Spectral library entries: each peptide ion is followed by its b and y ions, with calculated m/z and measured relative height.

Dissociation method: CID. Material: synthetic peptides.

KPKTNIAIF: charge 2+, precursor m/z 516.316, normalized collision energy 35
m/z: 166.086 | relInt: 3 | annotation: y1
m/z: 226.155 | relInt: 4 | annotation: b2
m/z: 228.152 | relInt: 1 | annotation: b4^2
m/z: 279.170 | relInt: 12 | annotation: y2
m/z: 285.174 | relInt: 1 | annotation: b5^2
m/z: 341.716 | relInt: 2 | annotation: b6^2
m/z: 350.207 | relInt: 1 | annotation: y3
m/z: 354.250 | relInt: 2 | annotation: b3
m/z: 377.235 | relInt: 15 | annotation: b7^2
m/z: 433.777 | relInt: 100 | annotation: b8^2
m/z: 452.269 | relInt: 1 | annotation: y8^2
m/z: 455.298 | relInt: 1 | annotation: b4
m/z: 463.292 | relInt: 1 | annotation: y4
m/z: 569.341 | relInt: 1 | annotation: b5
m/z: 577.334 | relInt: 1 | annotation: y5
m/z: 678.382 | relInt: 1 | annotation: y6
m/z: 682.425 | relInt: 12 | annotation: b6
m/z: 753.462 | relInt: 30 | annotation: b7
m/z: 806.477 | relInt: 2 | annotation: y7
m/z: 866.546 | relInt: 9 | annotation: b8
m/z: 903.530 | relInt: 5 | annotation: y8

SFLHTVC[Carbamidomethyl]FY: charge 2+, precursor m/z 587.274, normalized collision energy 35
m/z: 182.081 | relInt: 17 | annotation: y1
m/z: 235.108 | relInt: 3 | annotation: b2
m/z: 243.129 | relInt: 1 | annotation: b4^2
m/z: 293.653 | relInt: 1 | annotation: b5^2
m/z: 329.150 | relInt: 45 | annotation: y2
m/z: 343.187 | relInt: 1 | annotation: b6^2
m/z: 348.192 | relInt: 1 | annotation: b3
m/z: 423.202 | relInt: 4 | annotation: b7^2
m/z: 470.223 | relInt: 1 | annotation: y7^2
m/z: 485.251 | relInt: 5 | annotation: b4
m/z: 489.180 | relInt: 34 | annotation: y3
m/z: 496.737 | relInt: 67 | annotation: b8^2
m/z: 543.758 | relInt: 1 | annotation: y8^2
m/z: 588.249 | relInt: 1 | annotation: y4
m/z: 685.367 | relInt: 35 | annotation: b6
m/z: 689.296 | relInt: 4 | annotation: y5
m/z: 826.355 | relInt: 4 | annotation: y6
m/z: 845.397 | relInt: 78 | annotation: b7
m/z: 939.439 | relInt: 10 | annotation: y7
m/z: 992.466 | relInt: 100 | annotation: b8
m/z: 1086.508 | relInt: 1 | annotation: y8

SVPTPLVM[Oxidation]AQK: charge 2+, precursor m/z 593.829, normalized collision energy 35
m/z: 187.108 | relInt: 1 | annotation: b2
m/z: 275.171 | relInt: 1 | annotation: y2
m/z: 284.160 | relInt: 1 | annotation: b3
m/z: 346.208 | relInt: 1 | annotation: y3
m/z: 353.202 | relInt: 1 | annotation: y6^2
m/z: 385.208 | relInt: 1 | annotation: b4
m/z: 401.728 | relInt: 1 | annotation: y7^2
m/z: 452.252 | relInt: 1 | annotation: y8^2
m/z: 482.261 | relInt: 1 | annotation: b5
m/z: 493.244 | relInt: 1 | annotation: y4
m/z: 500.778 | relInt: 100 | annotation: y9^2
m/z: 550.313 | relInt: 1 | annotation: y10^2
m/z: 694.413 | relInt: 1 | annotation: b7
m/z: 705.396 | relInt: 1 | annotation: y6
m/z: 802.449 | relInt: 6 | annotation: y7
m/z: 841.449 | relInt: 1 | annotation: b8
m/z: 903.497 | relInt: 1 | annotation: y8
m/z: 912.486 | relInt: 1 | annotation: b9
m/z: 1000.550 | relInt: 5 | annotation: y9
m/z: 1040.544 | relInt: 1 | annotation: b10
m/z: 1099.618 | relInt: 1 | annotation: y10

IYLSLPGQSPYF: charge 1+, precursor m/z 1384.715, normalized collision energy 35
m/z: 426.202 | relInt: 3 | annotation: y3
m/z: 477.271 | relInt: 1 | annotation: b4
m/z: 513.234 | relInt: 4 | annotation: y4
m/z: 590.355 | relInt: 2 | annotation: b5
m/z: 641.293 | relInt: 1 | annotation: y5
m/z: 698.314 | relInt: 1 | annotation: y6
m/z: 744.429 | relInt: 1 | annotation: b7
m/z: 795.367 | relInt: 100 | annotation: y7
m/z: 872.488 | relInt: 3 | annotation: b8
m/z: 908.451 | relInt: 9 | annotation: y8
m/z: 959.520 | relInt: 7 | annotation: b9
m/z: 995.483 | relInt: 2 | annotation: y9
m/z: 1056.572 | relInt: 1 | annotation: b10
m/z: 1108.567 | relInt: 2 | annotation: y10
m/z: 1219.636 | relInt: 2 | annotation: b11

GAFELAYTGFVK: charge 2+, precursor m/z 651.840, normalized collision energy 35
m/z: 246.181 | relInt: 18 | annotation: y2
m/z: 276.134 | relInt: 5 | annotation: b3
m/z: 393.213 | relInt: 35 | annotation: y7^2
m/z: 393.250 | relInt: 35 | annotation: y3
m/z: 405.177 | relInt: 15 | annotation: b4
m/z: 450.271 | relInt: 52 | annotation: y4
m/z: 514.277 | relInt: 1 | annotation: y9^2
m/z: 518.261 | relInt: 40 | annotation: b5
m/z: 551.319 | relInt: 44 | annotation: y5
m/z: 587.811 | relInt: 34 | annotation: y10^2
m/z: 589.298 | relInt: 67 | annotation: b6
m/z: 623.329 | relInt: 14 | annotation: y11^2
m/z: 714.382 | relInt: 99 | annotation: y6
m/z: 752.361 | relInt: 35 | annotation: b7
m/z: 785.419 | relInt: 100 | annotation: y7
m/z: 853.409 | relInt: 39 | annotation: b8
m/z: 898.503 | relInt: 40 | annotation: y8
m/z: 910.430 | relInt: 26 | annotation: b9
m/z: 1027.546 | relInt: 13 | annotation: y9
m/z: 1057.499 | relInt: 34 | annotation: b10
m/z: 1156.567 | relInt: 40 | annotation: b11
m/z: 1174.614 | relInt: 2 | annotation: y10

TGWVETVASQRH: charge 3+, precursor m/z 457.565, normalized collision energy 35
m/z: 156.077 | relInt: 4 | annotation: y1
m/z: 159.076 | relInt: 26 | annotation: b2
m/z: 220.622 | relInt: 1 | annotation: y3^2
m/z: 264.138 | relInt: 2 | annotation: y4^2
m/z: 299.656 | relInt: 8 | annotation: y5^2
m/z: 312.178 | relInt: 3 | annotation: y2
m/z: 345.156 | relInt: 26 | annotation: b3
m/z: 349.191 | relInt: 2 | annotation: y6^2
m/z: 399.714 | relInt: 26 | annotation: y7^2
m/z: 440.236 | relInt: 4 | annotation: y3
m/z: 444.224 | relInt: 6 | annotation: b4
m/z: 464.236 | relInt: 8 | annotation: y8^2
m/z: 513.770 | relInt: 98 | annotation: y9^2
m/z: 527.268 | relInt: 10 | annotation: y4
m/z: 573.267 | relInt: 1 | annotation: b5
m/z: 598.306 | relInt: 18 | annotation: y5
m/z: 606.810 | relInt: 100 | annotation: y10^2
m/z: 635.320 | relInt: 32 | annotation: y11^2
m/z: 674.314 | relInt: 1 | annotation: b6
m/z: 697.374 | relInt: 1 | annotation: y6
m/z: 773.383 | relInt: 2 | annotation: b7
m/z: 798.422 | relInt: 1 | annotation: y7
m/z: 844.420 | relInt: 1 | annotation: b8
m/z: 927.464 | relInt: 1 | annotation: y8
m/z: 1026.533 | relInt: 1 | annotation: y9
m/z: 1059.510 | relInt: 1 | annotation: b10

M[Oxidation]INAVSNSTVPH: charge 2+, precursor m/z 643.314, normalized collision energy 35
m/z: 253.130 | relInt: 41 | annotation: y2
m/z: 261.127 | relInt: 12 | annotation: b2
m/z: 352.198 | relInt: 14 | annotation: y3
m/z: 371.180 | relInt: 1 | annotation: y7^2
m/z: 375.170 | relInt: 11 | annotation: b3
m/z: 420.714 | relInt: 1 | annotation: y8^2
m/z: 446.207 | relInt: 27 | annotation: b4
m/z: 453.246 | relInt: 6 | annotation: y4
m/z: 456.233 | relInt: 1 | annotation: y9^2
m/z: 513.254 | relInt: 1 | annotation: y10^2
m/z: 540.278 | relInt: 12 | annotation: y5
m/z: 545.275 | relInt: 41 | annotation: b5
m/z: 632.307 | relInt: 4 | annotation: b6
m/z: 654.321 | relInt: 10 | annotation: y6
m/z: 741.353 | relInt: 100 | annotation: y7
m/z: 746.350 | relInt: 5 | annotation: b7
m/z: 833.382 | relInt: 4 | annotation: b8
m/z: 840.421 | relInt: 40 | annotation: y8
m/z: 911.458 | relInt: 19 | annotation: y9
m/z: 934.430 | relInt: 13 | annotation: b9
m/z: 1025.501 | relInt: 47 | annotation: y10
m/z: 1033.498 | relInt: 34 | annotation: b10
m/z: 1130.551 | relInt: 1 | annotation: b11
m/z: 1138.585 | relInt: 1 | annotation: y11

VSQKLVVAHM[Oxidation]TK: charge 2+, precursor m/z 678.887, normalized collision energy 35
m/z: 248.160 | relInt: 4 | annotation: y2
m/z: 315.166 | relInt: 10 | annotation: b3
m/z: 328.211 | relInt: 1 | annotation: b6^2
m/z: 395.196 | relInt: 17 | annotation: y3
m/z: 401.218 | relInt: 1 | annotation: y7^2
m/z: 413.263 | relInt: 2 | annotation: b8^2
m/z: 443.261 | relInt: 17 | annotation: b4
m/z: 457.760 | relInt: 3 | annotation: y8^2
m/z: 481.793 | relInt: 7 | annotation: b9^2
m/z: 521.807 | relInt: 24 | annotation: y9^2
m/z: 532.255 | relInt: 47 | annotation: y4
m/z: 555.310 | relInt: 10 | annotation: b10^2
m/z: 556.345 | relInt: 63 | annotation: b5
m/z: 585.837 | relInt: 26 | annotation: y10^2
m/z: 603.292 | relInt: 65 | annotation: y5
m/z: 605.834 | relInt: 23 | annotation: b11^2
m/z: 629.353 | relInt: 33 | annotation: y11^2
m/z: 655.414 | relInt: 62 | annotation: b6
m/z: 702.360 | relInt: 74 | annotation: y6
m/z: 754.482 | relInt: 48 | annotation: b7
m/z: 801.429 | relInt: 100 | annotation: y7
m/z: 825.519 | relInt: 40 | annotation: b8
m/z: 914.513 | relInt: 95 | annotation: y8
m/z: 962.578 | relInt: 30 | annotation: b9
m/z: 1042.608 | relInt: 24 | annotation: y9
m/z: 1109.614 | relInt: 7 | annotation: b10
m/z: 1170.666 | relInt: 2 | annotation: y10
m/z: 1210.661 | relInt: 8 | annotation: b11

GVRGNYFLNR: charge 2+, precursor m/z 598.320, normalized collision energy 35
m/z: 175.119 | relInt: 21 | annotation: y1
m/z: 289.162 | relInt: 4 | annotation: y2
m/z: 313.198 | relInt: 9 | annotation: b3
m/z: 324.167 | relInt: 1 | annotation: b6^2
m/z: 370.220 | relInt: 2 | annotation: b4
m/z: 397.701 | relInt: 1 | annotation: b7^2
m/z: 402.246 | relInt: 10 | annotation: y3
m/z: 442.225 | relInt: 3 | annotation: y7^2
m/z: 454.243 | relInt: 1 | annotation: b8^2
m/z: 484.263 | relInt: 10 | annotation: b5
m/z: 520.275 | relInt: 5 | annotation: y8^2
m/z: 549.314 | relInt: 13 | annotation: y4
m/z: 647.326 | relInt: 12 | annotation: b6
m/z: 712.378 | relInt: 8 | annotation: y5
m/z: 794.394 | relInt: 17 | annotation: b7
m/z: 826.421 | relInt: 6 | annotation: y6
m/z: 883.442 | relInt: 36 | annotation: y7
m/z: 907.478 | relInt: 18 | annotation: b8
m/z: 1021.521 | relInt: 100 | annotation: b9
m/z: 1039.543 | relInt: 21 | annotation: y8